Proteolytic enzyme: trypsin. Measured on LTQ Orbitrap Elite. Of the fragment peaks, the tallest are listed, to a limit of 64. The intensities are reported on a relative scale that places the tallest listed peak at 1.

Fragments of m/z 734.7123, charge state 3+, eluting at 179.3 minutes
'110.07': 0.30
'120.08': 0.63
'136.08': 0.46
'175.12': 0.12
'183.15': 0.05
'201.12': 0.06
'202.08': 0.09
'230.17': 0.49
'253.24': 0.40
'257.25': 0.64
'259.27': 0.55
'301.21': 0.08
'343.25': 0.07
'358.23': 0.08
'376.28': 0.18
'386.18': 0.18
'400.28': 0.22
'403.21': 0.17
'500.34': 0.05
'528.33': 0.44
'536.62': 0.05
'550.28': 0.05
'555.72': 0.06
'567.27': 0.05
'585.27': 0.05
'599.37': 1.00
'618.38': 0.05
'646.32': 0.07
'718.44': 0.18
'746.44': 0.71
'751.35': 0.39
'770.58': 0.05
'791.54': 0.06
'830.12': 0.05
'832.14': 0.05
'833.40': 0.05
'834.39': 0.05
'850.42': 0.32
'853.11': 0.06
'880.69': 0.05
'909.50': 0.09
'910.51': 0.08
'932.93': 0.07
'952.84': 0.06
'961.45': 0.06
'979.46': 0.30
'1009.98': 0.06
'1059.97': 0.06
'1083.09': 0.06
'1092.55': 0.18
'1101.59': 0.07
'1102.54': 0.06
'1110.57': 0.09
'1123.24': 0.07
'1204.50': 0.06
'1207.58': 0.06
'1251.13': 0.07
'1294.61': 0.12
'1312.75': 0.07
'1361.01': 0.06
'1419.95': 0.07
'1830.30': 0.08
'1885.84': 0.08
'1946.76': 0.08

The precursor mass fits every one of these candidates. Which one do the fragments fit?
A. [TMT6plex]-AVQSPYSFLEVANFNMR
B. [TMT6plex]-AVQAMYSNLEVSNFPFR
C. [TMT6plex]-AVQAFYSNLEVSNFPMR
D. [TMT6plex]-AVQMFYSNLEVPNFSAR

Choice C, [TMT6plex]-AVQAFYSNLEVSNFPMR. The b and y ion matches total 5 for A, 5 for B, 14 for C and 4 for D.

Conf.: 99%
What each peak is:
* 599.37 = b4
* 746.44 = b5
* 120.08 = immonium F
* 230.17 = tag ion
* 136.08 = immonium Y
* 528.33 = b3
* 751.35 = y6
* 850.42 = y7
* 979.46 = y8
* 400.28 = b2
* 386.18 = y3-NH3
* 1092.55 = y9
* 403.21 = y3
* 175.12 = y1
* 1110.57 = b8
* 202.08 = internal SN
* 909.50 = b6
* 301.21 = b1
* 961.45 = y8-H2O
* 500.34 = a3
* 550.28 = y4